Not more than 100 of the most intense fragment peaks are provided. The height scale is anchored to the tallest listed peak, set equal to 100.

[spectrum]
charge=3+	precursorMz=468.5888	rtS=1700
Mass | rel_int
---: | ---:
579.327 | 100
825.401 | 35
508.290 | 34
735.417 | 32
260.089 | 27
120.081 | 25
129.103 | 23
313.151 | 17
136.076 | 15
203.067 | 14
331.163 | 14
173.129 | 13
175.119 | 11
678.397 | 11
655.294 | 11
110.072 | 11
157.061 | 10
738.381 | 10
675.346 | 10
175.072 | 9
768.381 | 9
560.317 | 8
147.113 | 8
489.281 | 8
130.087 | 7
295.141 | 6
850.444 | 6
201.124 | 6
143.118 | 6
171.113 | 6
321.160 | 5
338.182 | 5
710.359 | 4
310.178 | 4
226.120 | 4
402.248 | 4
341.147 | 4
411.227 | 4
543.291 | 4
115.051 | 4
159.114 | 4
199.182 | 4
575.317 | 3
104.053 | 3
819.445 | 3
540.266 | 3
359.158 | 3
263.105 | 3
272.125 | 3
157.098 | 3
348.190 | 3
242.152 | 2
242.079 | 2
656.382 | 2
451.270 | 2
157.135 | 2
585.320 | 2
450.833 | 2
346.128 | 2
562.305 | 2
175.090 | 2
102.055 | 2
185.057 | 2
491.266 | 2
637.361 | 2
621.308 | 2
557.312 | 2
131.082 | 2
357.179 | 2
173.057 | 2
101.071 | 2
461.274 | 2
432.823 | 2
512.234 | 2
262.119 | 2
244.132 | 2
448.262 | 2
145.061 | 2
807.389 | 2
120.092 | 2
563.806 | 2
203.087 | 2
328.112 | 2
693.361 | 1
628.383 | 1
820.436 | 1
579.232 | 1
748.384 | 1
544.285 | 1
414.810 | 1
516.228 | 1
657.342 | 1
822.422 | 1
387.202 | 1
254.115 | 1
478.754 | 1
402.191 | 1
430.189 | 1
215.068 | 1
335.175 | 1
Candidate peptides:
#1 RETVGLYHLGMK [0.90]
PTMs: none | Elemental formula: C62H102N18O17S | Mass error: +3.9 ppm | Matched intensity: 14% | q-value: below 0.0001 | Protein match: Uncharacterized mitochondrial membrane protein FMP10 (FMP10, P40098) | Precursor neutral mass: 1402.745 Da | Residues whose order the peaks leave open: R1-T3, V4-G5
Interpreted peaks: imm. E = 102.055, imm. M = 104.053, imm. H = 110.072, y(1)-H2O = 129.103, y(1)-NH3 = 130.087, imm. Y = 136.076, y(1) = 147.113, y(3) = 335.175, b(3) = 387.202, y(4) = 448.262, b(8)++ = 478.754, b(5) = 543.291, b(10)++ = 563.806, y(5) = 585.320, a(6) = 628.383, b(6) = 656.382, y(6) = 748.384, b(7) = 819.445

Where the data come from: organism=Saccharomyces cerevisiae. The sample: material: mitochondria; genotype: wild type; method: Orbitrap Exploris 480, DDA positive mode. Enzyme: trypsin. Fragmentation by HCD.